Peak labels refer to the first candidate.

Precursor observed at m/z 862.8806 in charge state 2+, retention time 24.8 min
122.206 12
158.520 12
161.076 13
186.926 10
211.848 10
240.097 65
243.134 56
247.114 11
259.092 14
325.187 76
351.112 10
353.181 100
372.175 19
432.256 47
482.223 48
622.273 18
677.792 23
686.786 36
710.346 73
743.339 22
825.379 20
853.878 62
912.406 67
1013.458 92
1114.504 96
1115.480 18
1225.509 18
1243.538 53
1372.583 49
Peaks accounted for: [(432.256, "y3"), (710.346, "y5"), (825.379, "y6"), (912.406, "y7"), (1013.458, "y8"), (1114.504, "y9"), (1243.538, "y10"), (622.273, "y10^2"), (1372.583, "y11"), (686.786, "y11^2"), (743.339, "y12^2"), (240.097, "b2"), (353.181, "b3"), (482.223, "b4"), (677.792, "y11-18^2"), (325.187, "a3"), (853.878, "precursor-18^2"), (243.134, "int IE"), (259.092, "int EE"), (372.175, "int IEE")]
Interpretation: [-17.0265]-QQIEETTSDYDREK
Probability correct: 0.99
Runners-up: none
Chemical formula: C71H109N19O31; Mass error: -4.1 ppm; Explained intensity: 90%; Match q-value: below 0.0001; Neutral mass: 1723.747 Da; Order not fixed by the main ion series: Q1-Q2, Y10-D11, R12-K14

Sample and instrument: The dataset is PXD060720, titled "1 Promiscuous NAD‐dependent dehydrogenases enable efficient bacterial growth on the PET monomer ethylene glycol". The sample was obtained from Paracoccus denitrificans SD1. Cell pellets lysed in detergent with heat and sonication, reduced (TCEP), alkylated (iodoacetamide), SP3 cleanup and tryptic digest, C18 desalting; nanoLC C18 reversed-phase, Orbitrap, data-independent acquisition. The sample: material: cells. Digestion was done with trypsin. For these measurements the instrument was Orbitrap Exploris 480 and fragmentation was done by HCD.